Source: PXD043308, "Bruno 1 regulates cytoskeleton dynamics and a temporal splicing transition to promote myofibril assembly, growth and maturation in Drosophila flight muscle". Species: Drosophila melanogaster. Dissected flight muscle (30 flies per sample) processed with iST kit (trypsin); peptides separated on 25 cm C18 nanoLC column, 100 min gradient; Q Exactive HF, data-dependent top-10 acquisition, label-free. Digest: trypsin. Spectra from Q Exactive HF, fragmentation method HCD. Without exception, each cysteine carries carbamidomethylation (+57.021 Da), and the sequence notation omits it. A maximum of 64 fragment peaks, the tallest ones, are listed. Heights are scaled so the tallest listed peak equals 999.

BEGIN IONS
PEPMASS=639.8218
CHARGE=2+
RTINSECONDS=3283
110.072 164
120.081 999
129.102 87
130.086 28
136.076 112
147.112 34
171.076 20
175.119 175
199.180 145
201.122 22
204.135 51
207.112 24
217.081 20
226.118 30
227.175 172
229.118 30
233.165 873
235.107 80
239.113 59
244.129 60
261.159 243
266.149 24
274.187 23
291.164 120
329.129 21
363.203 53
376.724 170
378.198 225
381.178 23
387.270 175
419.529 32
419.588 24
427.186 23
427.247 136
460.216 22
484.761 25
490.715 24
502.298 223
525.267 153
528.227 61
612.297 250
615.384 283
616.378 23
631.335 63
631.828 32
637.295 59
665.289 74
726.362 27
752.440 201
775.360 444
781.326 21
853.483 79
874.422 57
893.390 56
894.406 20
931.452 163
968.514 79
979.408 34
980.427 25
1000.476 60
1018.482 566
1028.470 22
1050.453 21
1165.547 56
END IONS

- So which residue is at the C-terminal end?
  Residue: lysine (K).

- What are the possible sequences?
  LFSGVYSFSSGK (99%)

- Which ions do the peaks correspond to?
  imm F: 120.081
a2: 233.165
y10: 1018.482
y7: 775.360
y6: 612.297
b2: 261.159
y4: 378.198
y9: 931.452
y5: 525.267
y3: 291.164
imm Y: 136.076
y1-H2O: 129.102
internal FS: 235.107
internal SGV: 244.129
y10-H2O: 1000.476
y8: 874.422
y11: 1165.547
y2: 204.135
y1: 147.112
internal SGV-H2O: 226.118
y1-NH3: 130.086
internal FS-CO: 207.112

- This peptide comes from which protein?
  NADH-ubiquinone oxidoreductase chain 4 (mt:ND4, P18931), residues 407 to 418 (other genes whose proteins hold it: 1).